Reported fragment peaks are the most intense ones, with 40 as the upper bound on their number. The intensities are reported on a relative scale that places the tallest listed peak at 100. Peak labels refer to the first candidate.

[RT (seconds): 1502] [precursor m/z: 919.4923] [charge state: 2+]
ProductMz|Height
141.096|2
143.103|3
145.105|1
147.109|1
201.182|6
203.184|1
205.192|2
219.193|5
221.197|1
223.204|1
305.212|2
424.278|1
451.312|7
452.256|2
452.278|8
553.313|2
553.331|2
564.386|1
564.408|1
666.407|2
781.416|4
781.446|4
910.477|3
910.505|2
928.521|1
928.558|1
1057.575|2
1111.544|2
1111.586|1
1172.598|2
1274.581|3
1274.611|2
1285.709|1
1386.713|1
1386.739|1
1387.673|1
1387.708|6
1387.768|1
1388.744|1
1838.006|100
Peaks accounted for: {"intact tag": 305.212, "a1": 424.278, "y1": 451.312, "b1": 452.278, "b2": 553.331, "y2": 564.408, "b3": 666.407, "b4": 781.446, "b5": 910.477, "precursor-H2O(2+)": 910.505, "y5": 928.558, "y6": 1057.575, "b7": 1111.544, "y7": 1172.598, "b8": 1274.611, "y8": 1285.709, "y9": 1386.739, "b9": 1387.708, "precursor": 1838.006}
Peptide candidates:
* (itraq8)-FTLDESNYIK(itraq8) | very strong, 99%
Modified residues: an iTRAQ 8-plex tag on the N-terminus and an iTRAQ 8-plex tag on K10 | Molecular formula: C70[13C]14H132N18[15N]2O25 | Calculated monoisotopic mass: 1837.0083 Da | Precursor mass error: -20.8 ppm | Explained intensity: 78% | Bonds covered: 8 of 9 | Neutral mass: 1836.970 Da | Residues whose order the peaks leave open: S6-N7

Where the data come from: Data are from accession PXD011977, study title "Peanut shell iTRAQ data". The analysed material came from Arachis hypogaea. Proteomic identification and quantitation of peanut shells under different treatment conditions. Samples were iTRAQ-labelled, pooled into two multiplexed sets, and each set was separated into high-pH reversed-phase fractions analysed by LC-MS/MS. Recorded for this sample: run type: fraction series; material: shell; extract: high-pH reversed-phase peptide fraction; itraq channels: mixed treatment conditions. Enzyme: trypsin. Data were collected on TripleTOF 5600.